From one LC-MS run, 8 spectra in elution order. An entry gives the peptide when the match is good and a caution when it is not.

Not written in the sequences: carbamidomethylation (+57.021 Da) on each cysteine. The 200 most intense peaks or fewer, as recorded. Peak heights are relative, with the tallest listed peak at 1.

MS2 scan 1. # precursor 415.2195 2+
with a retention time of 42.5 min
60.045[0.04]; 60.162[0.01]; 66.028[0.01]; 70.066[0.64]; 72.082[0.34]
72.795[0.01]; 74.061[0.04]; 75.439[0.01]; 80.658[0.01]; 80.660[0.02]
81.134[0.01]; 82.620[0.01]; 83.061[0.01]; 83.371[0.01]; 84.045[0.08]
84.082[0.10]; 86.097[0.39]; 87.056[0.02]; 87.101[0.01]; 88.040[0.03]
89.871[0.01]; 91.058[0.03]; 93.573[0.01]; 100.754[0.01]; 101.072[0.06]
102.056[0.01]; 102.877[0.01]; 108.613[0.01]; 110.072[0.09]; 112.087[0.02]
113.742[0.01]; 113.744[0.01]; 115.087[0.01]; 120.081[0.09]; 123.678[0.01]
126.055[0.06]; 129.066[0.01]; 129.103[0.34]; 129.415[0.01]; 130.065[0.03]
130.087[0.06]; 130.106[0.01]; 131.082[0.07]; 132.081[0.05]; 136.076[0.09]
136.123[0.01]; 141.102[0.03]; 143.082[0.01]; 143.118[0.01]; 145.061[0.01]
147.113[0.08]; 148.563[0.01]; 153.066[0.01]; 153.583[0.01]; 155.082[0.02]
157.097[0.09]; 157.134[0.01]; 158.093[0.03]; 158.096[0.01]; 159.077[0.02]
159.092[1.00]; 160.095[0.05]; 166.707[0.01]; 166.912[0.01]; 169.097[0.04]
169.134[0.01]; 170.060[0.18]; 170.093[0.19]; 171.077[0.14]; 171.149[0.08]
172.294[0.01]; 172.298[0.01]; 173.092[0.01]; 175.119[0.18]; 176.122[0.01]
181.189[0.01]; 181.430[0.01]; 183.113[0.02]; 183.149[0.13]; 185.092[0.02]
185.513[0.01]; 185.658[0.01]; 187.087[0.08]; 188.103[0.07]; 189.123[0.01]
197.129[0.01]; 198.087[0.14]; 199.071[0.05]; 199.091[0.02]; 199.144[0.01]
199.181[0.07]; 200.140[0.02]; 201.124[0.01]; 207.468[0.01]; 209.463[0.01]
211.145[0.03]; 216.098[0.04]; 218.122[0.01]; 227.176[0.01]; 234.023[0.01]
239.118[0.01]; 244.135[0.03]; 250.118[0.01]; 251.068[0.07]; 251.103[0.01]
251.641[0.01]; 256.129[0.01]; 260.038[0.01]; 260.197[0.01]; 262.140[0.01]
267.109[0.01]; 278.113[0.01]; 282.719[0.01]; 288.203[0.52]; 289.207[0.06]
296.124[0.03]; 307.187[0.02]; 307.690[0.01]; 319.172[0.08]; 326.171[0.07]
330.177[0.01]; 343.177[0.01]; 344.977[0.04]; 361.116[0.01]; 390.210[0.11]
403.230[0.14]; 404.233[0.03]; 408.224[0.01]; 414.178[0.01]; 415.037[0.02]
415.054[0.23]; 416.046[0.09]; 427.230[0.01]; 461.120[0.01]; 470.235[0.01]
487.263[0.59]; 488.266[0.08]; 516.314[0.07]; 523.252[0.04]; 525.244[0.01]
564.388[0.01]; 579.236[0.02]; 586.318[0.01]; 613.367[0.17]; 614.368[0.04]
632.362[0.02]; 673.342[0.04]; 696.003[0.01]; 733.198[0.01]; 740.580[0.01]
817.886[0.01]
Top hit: GVWPASGR (confidence 0.65)
Identified fragments:
60.045	immonium S
70.066	immonium P
72.082	immonium V
112.087	immonium R-NH3
129.103	a2
131.082	internal AS-CO
141.102	internal PA-CO
145.061	internal SG
157.097	b2
158.093	y1-NH3
159.077	internal AS
159.092	immonium W
160.095	immonium W isotope
169.097	internal PA
175.119	y1
176.122	y1 isotope
198.087	internal ASG-H2O
199.091	internal ASG-H2O isotope
216.098	internal ASG
244.135	y5++
256.129	internal PAS
319.172	y3
343.177	b3
390.210	y4
470.235	y5-NH3
487.263	y5
488.266	y5 isotope
673.342	y6

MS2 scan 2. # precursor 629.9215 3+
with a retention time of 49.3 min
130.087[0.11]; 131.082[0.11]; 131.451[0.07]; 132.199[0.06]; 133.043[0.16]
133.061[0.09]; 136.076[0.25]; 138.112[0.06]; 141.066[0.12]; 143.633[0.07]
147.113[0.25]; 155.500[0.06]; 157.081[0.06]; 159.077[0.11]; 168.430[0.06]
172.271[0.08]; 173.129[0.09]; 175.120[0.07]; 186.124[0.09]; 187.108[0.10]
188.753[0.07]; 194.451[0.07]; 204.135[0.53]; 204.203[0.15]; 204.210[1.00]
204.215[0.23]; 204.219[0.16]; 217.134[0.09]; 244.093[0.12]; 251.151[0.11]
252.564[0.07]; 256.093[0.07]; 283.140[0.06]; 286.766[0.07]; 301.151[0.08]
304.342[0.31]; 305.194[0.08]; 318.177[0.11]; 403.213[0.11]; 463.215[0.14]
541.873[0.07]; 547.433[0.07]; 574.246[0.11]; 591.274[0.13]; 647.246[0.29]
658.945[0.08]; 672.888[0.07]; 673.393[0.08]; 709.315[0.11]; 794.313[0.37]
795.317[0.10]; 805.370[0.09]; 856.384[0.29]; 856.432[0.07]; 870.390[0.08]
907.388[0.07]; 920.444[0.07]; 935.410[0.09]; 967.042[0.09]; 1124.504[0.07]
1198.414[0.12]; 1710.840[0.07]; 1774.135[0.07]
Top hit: DDREMFCEDVQSGDGK (confidence 0.99)
Theoretical neutral mass: 1886.7411 Da | Precursor mass error: +0.8 ppm
Identified fragments:
130.087	y1-NH3
133.043	immonium C(cam)
147.113	y1
186.124	y2-H2O
187.108	y2-NH3
204.135	y2
301.151	y3-H2O
463.215	y5
574.246	y6-NH3
591.274	y6
647.246	b5
794.313	b6
795.317	b6 isotope
805.370	y8
1198.414	b9

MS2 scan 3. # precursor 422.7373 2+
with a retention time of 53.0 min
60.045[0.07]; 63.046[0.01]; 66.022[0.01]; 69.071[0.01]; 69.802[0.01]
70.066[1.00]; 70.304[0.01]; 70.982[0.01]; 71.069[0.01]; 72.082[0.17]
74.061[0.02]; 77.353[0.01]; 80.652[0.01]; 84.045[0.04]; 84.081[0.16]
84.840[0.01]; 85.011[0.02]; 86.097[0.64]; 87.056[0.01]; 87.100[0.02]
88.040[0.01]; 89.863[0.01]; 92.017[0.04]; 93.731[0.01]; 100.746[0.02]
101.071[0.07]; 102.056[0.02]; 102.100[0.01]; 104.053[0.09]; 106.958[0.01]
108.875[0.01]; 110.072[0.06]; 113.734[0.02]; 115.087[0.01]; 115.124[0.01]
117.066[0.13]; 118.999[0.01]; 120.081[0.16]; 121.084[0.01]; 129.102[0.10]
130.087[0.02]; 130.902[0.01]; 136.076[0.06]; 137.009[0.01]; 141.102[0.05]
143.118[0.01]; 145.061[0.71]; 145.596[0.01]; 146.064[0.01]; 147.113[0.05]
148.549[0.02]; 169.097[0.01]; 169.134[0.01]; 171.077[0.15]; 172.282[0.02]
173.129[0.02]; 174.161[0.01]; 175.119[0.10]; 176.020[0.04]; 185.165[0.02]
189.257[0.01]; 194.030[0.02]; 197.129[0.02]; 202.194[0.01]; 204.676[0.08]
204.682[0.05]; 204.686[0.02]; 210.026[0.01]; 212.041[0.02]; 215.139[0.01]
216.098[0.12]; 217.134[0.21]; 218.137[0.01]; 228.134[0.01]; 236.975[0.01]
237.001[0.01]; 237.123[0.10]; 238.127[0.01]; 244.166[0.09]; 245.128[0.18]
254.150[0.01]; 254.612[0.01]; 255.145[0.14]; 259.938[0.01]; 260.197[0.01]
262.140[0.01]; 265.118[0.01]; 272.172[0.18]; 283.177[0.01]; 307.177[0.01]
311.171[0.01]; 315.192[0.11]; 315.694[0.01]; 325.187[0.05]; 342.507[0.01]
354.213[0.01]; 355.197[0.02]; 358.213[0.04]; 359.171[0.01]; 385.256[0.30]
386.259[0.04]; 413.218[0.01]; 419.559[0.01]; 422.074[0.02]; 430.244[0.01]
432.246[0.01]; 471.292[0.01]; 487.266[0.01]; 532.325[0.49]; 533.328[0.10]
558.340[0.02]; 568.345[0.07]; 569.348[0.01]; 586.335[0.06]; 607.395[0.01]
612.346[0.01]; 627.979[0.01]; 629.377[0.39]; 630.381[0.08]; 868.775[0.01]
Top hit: NTPFIPR (confidence 0.75)
Identified fragments:
70.066	immonium P
71.069	immonium P isotope
74.061	immonium T
86.097	immonium L/I
87.056	a1
87.100	immonium L/I isotope
120.081	immonium F
121.084	immonium F isotope
175.119	y1
216.098	b2
217.134	internal PF-CO
218.137	internal PF-CO isotope
245.128	internal PF
255.145	y2-NH3
272.172	y2
315.192	y5++
315.694	y5++ isotope
358.213	internal PFI
385.256	y3
386.259	y3 isotope
532.325	y4
533.328	y4 isotope
612.346	y5-NH3
629.377	y5
630.381	y5 isotope

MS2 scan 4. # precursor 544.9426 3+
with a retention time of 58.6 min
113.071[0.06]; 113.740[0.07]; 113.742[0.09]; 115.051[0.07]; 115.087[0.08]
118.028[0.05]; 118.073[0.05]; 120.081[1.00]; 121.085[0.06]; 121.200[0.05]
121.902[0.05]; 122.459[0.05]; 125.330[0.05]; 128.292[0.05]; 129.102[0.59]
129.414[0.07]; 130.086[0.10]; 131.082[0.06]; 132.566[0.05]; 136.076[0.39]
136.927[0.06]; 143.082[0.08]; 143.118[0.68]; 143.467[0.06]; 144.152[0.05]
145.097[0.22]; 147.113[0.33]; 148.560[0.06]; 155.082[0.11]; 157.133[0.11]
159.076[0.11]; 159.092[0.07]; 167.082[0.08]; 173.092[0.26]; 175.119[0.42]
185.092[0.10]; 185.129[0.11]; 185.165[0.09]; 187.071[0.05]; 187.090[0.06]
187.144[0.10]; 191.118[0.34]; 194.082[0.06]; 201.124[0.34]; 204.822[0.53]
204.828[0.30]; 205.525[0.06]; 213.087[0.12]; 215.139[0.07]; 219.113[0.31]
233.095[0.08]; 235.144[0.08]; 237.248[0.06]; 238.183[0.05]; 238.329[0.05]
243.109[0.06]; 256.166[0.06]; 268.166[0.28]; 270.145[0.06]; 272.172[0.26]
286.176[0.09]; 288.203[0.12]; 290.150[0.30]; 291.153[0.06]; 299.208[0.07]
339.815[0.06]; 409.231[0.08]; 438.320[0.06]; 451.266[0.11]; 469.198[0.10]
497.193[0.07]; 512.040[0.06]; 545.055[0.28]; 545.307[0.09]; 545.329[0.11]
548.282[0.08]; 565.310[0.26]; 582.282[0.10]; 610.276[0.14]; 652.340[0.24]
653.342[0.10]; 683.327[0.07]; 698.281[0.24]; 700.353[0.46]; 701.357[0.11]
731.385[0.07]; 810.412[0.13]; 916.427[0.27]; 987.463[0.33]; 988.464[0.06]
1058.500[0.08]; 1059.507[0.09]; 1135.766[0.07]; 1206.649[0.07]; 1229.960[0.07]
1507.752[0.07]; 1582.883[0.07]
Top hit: ATIAAFAASEGYAHPR (confidence 0.99)
Theoretical neutral mass: 1631.8056 Da | Precursor mass error: +0.2 ppm
Identified fragments:
120.081	immonium F
121.085	immonium F isotope
136.076	immonium Y
145.097	a2
155.082	b2-H2O
173.092	b2
175.119	y1
256.166	internal IAA
268.166	b3-H2O
272.172	y2
286.176	b3
290.150	internal AAF
291.153	internal AAF isotope
409.231	y3
683.327	y6-NH3
700.353	y6
701.357	y6 isotope
916.427	y8
987.463	y9
988.464	y9 isotope
1058.500	y10
1059.507	y10 isotope
Probably mixed in: GGNMHLITGTSNYLR, 3+, precursor 545.28. Ions: b2 115.051, y2 288.203, y3 451.266, b5 497.193, y4 565.310, b6 610.276, y5 652.340, y7 810.412

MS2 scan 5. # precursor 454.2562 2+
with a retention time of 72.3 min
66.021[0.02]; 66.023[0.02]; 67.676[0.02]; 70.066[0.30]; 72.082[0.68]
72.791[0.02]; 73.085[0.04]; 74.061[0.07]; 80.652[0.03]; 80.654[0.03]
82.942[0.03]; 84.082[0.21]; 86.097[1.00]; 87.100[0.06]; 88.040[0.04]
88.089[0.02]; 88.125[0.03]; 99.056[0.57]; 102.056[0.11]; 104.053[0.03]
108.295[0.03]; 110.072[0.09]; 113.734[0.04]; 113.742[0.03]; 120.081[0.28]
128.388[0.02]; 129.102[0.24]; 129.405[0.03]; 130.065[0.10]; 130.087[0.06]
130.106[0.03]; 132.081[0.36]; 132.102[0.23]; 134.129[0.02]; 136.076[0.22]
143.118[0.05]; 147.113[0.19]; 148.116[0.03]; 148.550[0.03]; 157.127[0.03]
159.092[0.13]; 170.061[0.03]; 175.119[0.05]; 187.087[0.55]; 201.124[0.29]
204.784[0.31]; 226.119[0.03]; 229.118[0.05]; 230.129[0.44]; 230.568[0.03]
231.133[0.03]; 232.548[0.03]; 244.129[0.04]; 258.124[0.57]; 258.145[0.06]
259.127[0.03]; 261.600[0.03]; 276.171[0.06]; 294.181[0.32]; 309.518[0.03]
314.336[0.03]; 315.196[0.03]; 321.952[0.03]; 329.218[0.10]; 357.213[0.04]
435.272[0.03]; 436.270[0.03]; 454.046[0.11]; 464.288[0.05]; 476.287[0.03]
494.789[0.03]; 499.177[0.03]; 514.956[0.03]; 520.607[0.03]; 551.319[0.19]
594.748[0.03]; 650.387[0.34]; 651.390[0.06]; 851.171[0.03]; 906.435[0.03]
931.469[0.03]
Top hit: unknown

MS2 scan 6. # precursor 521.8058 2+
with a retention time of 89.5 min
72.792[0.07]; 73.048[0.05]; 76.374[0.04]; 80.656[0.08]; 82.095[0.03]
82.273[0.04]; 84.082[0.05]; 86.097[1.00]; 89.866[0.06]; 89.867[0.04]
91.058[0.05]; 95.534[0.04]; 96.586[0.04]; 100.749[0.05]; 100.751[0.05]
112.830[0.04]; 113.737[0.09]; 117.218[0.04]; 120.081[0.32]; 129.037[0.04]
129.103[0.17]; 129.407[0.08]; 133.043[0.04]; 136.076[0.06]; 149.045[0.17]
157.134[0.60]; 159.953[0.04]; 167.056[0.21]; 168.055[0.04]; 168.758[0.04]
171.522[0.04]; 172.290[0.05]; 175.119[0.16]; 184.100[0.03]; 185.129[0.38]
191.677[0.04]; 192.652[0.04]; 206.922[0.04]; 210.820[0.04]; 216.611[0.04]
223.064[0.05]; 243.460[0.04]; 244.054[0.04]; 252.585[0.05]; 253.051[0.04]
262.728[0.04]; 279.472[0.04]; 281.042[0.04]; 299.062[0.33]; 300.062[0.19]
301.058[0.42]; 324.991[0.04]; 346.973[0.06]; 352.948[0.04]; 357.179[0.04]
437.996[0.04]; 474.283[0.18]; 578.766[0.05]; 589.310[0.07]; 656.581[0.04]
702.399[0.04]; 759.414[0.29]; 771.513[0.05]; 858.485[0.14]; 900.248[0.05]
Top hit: ALVGLDWLR (confidence 0.90)
Theoretical neutral mass: 1041.5971 Da | Precursor mass error: -0.1 ppm
Identified fragments:
86.097	immonium L/I
157.134	a2
175.119	y1
185.129	b2
474.283	y3
589.310	y4
702.399	y5
759.414	y6
858.485	y7

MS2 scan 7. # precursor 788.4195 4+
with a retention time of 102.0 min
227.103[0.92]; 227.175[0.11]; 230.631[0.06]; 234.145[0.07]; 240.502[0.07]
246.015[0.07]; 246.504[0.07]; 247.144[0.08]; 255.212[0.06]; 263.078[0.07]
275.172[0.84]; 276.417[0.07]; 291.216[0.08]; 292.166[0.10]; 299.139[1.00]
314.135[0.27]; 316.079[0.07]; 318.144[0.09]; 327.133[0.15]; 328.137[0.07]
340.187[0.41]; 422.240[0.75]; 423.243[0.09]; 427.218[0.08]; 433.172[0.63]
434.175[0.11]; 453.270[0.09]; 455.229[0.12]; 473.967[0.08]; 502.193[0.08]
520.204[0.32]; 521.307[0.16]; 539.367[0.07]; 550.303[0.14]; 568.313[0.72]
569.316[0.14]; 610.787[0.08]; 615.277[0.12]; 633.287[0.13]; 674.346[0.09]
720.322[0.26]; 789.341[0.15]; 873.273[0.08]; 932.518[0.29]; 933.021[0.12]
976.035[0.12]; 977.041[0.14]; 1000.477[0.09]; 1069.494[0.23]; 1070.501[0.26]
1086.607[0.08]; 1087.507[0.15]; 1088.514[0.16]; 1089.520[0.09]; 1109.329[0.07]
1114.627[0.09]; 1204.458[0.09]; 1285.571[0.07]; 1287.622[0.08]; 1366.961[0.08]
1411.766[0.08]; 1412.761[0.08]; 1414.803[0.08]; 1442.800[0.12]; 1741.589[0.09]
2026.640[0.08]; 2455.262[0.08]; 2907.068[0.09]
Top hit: unknown

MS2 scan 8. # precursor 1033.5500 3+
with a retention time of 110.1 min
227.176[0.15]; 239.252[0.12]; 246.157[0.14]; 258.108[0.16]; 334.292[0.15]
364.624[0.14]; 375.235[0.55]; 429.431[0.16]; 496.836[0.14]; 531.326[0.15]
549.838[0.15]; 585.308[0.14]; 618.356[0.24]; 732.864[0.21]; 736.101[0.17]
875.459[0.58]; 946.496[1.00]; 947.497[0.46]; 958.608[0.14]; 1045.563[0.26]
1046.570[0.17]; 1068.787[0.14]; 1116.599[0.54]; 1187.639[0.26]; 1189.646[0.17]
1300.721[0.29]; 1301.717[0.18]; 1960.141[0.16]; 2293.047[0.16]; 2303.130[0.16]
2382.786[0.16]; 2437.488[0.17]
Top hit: unknown
A peptide near this m/z would explain some peaks: ILTVEDHYLEGGLGEAVLAAVAQESGVTVR, 3+, precursor 1032.88. Ions: b2 227.176, y3 375.235, y5 531.326, y6 618.356, y8 875.459, y9 946.496, y10 1045.563, y11 1116.599, y12 1187.639, y13 1300.721

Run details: The sample was digested using trypsin. The spectra were recorded on Q Exactive.